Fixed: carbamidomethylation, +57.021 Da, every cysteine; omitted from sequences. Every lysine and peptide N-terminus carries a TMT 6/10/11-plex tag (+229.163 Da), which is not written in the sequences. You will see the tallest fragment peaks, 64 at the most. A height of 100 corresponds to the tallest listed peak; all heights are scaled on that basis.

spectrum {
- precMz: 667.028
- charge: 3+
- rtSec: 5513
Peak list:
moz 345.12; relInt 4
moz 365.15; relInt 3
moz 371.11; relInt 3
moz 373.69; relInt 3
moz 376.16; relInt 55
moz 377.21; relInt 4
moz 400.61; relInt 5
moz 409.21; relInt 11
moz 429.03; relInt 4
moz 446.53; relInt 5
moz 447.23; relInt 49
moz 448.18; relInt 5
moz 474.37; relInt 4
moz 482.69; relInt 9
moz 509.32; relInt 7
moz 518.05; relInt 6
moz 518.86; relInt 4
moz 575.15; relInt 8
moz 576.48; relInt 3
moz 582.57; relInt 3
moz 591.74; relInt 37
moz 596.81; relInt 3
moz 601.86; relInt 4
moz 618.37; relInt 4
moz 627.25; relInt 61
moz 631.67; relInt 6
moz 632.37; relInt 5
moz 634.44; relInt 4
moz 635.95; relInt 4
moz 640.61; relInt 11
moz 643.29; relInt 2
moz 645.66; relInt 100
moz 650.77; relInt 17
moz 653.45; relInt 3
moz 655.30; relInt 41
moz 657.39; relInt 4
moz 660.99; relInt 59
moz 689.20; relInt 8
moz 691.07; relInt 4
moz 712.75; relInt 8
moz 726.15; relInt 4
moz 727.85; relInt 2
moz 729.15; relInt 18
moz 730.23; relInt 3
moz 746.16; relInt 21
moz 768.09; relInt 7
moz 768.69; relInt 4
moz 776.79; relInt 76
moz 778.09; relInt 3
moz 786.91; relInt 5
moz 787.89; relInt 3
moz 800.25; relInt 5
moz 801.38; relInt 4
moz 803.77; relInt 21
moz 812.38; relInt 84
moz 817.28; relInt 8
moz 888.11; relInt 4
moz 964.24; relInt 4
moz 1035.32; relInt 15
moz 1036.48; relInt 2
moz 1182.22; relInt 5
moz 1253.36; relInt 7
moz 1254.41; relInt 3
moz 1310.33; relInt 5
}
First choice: LQDTNSFFAGNQAK
Chance of being right: 0.99
Also possible: n/a
PTMs: only the fixed ones
Chemical formula: C83[13C]8H141N21[15N]2O27
Monoisotopic mass: 1998.0576 Da
Explained intensity: 66%
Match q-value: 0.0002
Protein match: Calcium/calmodulin-dependent protein kinase II inhibitor 2 (Camk2n2, Q78WH7)
Organism: Mus musculus
Neutral mass: 1998.062 Da
Order taken from the database: L1-F7
Fragment ions:
  376.16 y1
  377.21 y1 isotope
  409.21 y6++
  447.23 y2
  448.18 y2 isotope
  482.69 y7++
  518.05 b7++
  575.15 y3
  591.74 b8++
  627.25 b9++
  660.99 p-H2O+++
  689.20 y4
  712.75 b11++
  729.15 y5-NH3
  730.23 y5-NH3 isotope
  746.16 y5
  776.79 b12++
  800.25 y6-NH3
  803.77 b13-H2O++ or b13-NH3++
  812.38 b13++
  817.28 y6
  964.24 y7
  1035.32 b7
  1036.48 b7 isotope
  1253.36 b9
  1254.41 b9 isotope
  1310.33 b10

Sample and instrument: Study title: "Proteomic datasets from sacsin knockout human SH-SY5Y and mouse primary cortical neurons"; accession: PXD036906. This sample is of Mus musculus origin. The peptides come from proteins digested with trypsin. Peptide fragmentation: CID. Low-resolution MS/MS; allow 0.5 m/z on fragment masses.